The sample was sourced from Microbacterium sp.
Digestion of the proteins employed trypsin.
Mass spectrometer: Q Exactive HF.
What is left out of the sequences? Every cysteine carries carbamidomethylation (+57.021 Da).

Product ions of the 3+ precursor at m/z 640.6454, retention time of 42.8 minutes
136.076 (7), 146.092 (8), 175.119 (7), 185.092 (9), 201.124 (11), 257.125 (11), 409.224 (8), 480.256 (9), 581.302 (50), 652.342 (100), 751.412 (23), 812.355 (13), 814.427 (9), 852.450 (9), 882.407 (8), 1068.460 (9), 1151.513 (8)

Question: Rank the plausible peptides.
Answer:
  AGQPGREDAADTVATAYAR 0.99

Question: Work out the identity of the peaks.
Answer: 136.076 = Imm-Y; 175.119 = y1; 201.124 = internal TV; 257.125 = b3; 409.224 = y3; 480.256 = y4; 581.302 = y5; 652.342 = y6; 751.412 = y7; 852.450 = y8; 882.407 = b9; 1068.460 = b11; 1151.513 = b12-H2O

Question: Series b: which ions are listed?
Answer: b3, b9 and b11.

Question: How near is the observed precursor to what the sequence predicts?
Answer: The calculated m/z comes out at 640.6450, for an error of +0.5 ppm.

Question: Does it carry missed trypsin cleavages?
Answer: Missed after R6; count 1.